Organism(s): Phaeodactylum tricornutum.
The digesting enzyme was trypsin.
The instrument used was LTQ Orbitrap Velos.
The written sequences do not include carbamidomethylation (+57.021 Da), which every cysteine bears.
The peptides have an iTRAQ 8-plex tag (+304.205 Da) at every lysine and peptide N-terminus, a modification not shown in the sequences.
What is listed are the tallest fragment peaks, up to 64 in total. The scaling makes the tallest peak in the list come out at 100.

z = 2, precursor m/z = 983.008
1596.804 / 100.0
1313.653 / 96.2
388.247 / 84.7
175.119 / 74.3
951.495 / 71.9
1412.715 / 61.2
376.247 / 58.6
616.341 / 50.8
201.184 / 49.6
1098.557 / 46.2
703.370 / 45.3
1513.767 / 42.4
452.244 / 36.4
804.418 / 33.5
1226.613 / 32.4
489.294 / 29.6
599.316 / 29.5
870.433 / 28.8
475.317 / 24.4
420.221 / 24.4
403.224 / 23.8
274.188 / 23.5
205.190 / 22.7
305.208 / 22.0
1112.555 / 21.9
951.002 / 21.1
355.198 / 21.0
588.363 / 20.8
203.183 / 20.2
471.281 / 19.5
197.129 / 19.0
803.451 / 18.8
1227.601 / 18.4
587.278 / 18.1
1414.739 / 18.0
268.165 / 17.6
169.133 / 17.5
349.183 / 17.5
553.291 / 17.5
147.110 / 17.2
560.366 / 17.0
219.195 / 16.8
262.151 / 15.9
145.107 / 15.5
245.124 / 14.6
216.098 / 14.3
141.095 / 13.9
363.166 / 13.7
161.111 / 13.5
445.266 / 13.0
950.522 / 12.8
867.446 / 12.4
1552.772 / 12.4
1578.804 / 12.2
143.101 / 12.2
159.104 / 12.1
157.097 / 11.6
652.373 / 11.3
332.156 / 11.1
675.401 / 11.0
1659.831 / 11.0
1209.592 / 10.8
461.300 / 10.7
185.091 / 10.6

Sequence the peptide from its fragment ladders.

With m/z 983.008 and charge 2+, the precursor has a neutral mass of 1964.001 Da.

y series, C-terminal end first, starting from the mass of water plus a proton (19.018):
y1 175.119: +156.101 = R
y2 262.151: +87.032 = S
y3 349.183: +87.032 = S
y4 420.221: +71.038 = A
y6 616.341: +196.120 = perhaps P + V (order unknown)
y7 703.370: +87.029 = S
y8 804.418: +101.048 = T
y9 951.495: +147.077 = F
y10 1098.557: +147.062 = F
y11 1226.613: +128.056 = Q
y12 1313.653: +87.040 = S
y13 1412.715: +99.062 = V
y14 1513.767: +101.052 = T
From the final y ion to the full peptide (MH+): 451.24 = M(+15.99) with the terminal +304.21

b ions read from the N-terminal end; the starting point is a proton (1.007):
b1 452.244: +451.237 = M(+15.99) with the terminal +304.21
b2 553.291: +101.047 = T
b3 652.373: +99.082 = V
b5 867.446: +215.073 = perhaps N + T, or Q + S (order unknown)

What the steps support is M(ox)TVSQFFTS[196.120]ASSR; they leave the rest open.

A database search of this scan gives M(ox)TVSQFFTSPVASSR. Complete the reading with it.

196.120 Da is PV, whose residues add up to 196.121.
Whole peptide: calculated 1963.998 Da, measured 1964.001.

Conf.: 0.99
Ions assigned:
157.097	int SP-CO
169.133	int PV-CO
175.119	y(1)
185.091	int SP
197.129	int PV
216.098	int SQ
245.124	y(2)-NH3
262.151	y(2)
268.165	int PVA
332.156	y(3)-NH3
349.183	y(3)
355.198	int SPVA
363.166	int SQF
420.221	y(4)
452.244	b(1)
489.294	b(2)-CH4SO
553.291	b(2)
588.363	b(3)-CH4SO
599.316	y(6)-NH3
616.341	y(6)
652.373	b(3)
675.401	b(4)-CH4SO
703.370	y(7)
803.451	b(5)-CH4SO
804.418	y(8)
867.446	b(5)
950.522	b(6)-CH4SO
951.002	precursor-CH4SO++
951.495	y(9)
1098.557	y(10)
1209.592	y(11)-NH3
1226.613	y(11)
1313.653	y(12)
1412.715	y(13)
1513.767	y(14)